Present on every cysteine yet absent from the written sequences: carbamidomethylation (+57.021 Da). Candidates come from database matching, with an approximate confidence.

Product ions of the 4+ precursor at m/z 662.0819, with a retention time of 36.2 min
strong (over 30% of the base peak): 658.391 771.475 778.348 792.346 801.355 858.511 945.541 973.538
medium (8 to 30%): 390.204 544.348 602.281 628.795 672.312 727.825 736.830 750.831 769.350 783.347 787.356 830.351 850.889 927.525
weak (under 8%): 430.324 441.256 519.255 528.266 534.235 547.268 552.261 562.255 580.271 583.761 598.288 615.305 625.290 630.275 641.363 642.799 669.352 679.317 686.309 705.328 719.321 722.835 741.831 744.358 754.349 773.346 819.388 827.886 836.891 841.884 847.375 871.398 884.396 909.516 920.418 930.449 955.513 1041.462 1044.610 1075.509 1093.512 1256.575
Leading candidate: SKSSPDAEKYYS[Formyl]ETVSSLNNVLAK (leaning, 65%); alternatively SKSSPDAEKYYSET[Formyl]VSSLNNVLAK (doubtful, 15%); alternatively another sequence or form (doubtful, 20%)
Neutral mass: 2644.298 Da
Ion assignments for the leading candidate: 544.35 y5 | 658.39 y6 | 771.48 y7 | 858.51 y8 | 945.54 y9 | 1044.61 y10 | 390.20 b4 | 602.28 b6 | 930.45 b9 | 1093.51 b10 | 547.27 b10^2+ | 1256.58 b11 | 628.80 b11^2+ | 686.31 b12^2+ | 750.83 b13^2+ | 801.36 b14^2+ | 850.89 b15^2+ | 641.36 y6-NH3 | 927.53 y9-H2O | 1075.51 b10-H2O | 741.83 b13-H2O^2+ | 792.35 b14-H2O^2+ | 841.88 b15-H2O^2+

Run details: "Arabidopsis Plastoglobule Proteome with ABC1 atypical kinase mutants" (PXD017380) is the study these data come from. Sample origin: Arabidopsis thaliana. The sample: strain: Col-0; time: 2.5 weeks growth; medium: soil, 16 hour photoperiod. Digestion was done with trypsin. Spectra were acquired on Q Exactive.